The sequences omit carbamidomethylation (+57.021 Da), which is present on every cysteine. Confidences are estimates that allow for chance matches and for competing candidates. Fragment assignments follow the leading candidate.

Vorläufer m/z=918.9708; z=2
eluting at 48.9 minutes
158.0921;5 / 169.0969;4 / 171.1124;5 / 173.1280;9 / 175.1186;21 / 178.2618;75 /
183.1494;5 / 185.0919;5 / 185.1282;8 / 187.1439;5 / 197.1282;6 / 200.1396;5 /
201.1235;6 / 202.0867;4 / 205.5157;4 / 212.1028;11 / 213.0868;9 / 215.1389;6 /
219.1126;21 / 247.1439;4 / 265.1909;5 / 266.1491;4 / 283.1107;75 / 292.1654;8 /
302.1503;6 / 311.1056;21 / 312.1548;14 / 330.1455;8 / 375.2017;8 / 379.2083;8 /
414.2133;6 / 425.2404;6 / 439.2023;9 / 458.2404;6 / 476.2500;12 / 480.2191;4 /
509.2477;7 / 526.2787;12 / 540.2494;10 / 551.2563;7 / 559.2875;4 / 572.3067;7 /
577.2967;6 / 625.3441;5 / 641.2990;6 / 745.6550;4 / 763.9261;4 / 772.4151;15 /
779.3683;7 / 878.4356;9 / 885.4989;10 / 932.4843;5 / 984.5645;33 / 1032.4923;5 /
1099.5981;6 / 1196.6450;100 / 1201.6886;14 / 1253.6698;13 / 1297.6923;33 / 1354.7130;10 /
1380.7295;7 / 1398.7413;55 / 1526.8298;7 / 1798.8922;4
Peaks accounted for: 158.0921 (y1-NH3); 175.1186 (y1); 185.0919 (int. PD-CO); 213.0868 (int. PD); 247.1439 (int. FV); 283.1107 (a2); 292.1654 (int. YK); 311.1056 (b2); 312.1548 (int. PDV); 375.2017 (b3-CH4SO); 379.2083 (y3); 425.2404 (int. PDVI); 439.2023 (b3); 476.2500 (b4-CH4SO); 509.2477 (y4-NH3); 526.2787 (y4); 540.2494 (b4); 572.3067 (int. PDVIF); 577.2967 (b5-CH4SO); 625.3441 (y5); 641.2990 (b5); 763.9261 (y13++); 772.4151 (y6); 885.4989 (y7); 984.5645 (y8); 1099.5981 (y9); 1196.6450 (y10); 1297.6923 (y11); 1380.7295 (y12-H2O); 1398.7413 (y12); 1526.8298 (y13)
First choice: M(+15.99)YKTTPDVIFVFGFR
Confidence in the match: confident
Formula: C88H129N19O22S
Precursor mass error: -0.5 ppm
Matched intensity: 64%
Backbone bonds with an ion: 12 of 14
Source protein: Small ribosomal subunit protein eS24 (RPS24, P62847)
Position in protein: 47-61
Precursor neutral mass: 1835.927 Da

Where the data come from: Species: Homo sapiens. Sample details: strain: HEK293T expressing RUNX1-Clu-Myc; genotype: overexpression of RUNX1-Clu-Myc; treatment: MG132 then Lanatoside C; dose: MG132 5 µM; time: MG132 1 h, then Lanatoside C 6 h. Protease used: trypsin. Recorded with HCD fragmentation (instrument: Orbitrap Fusion Lumos).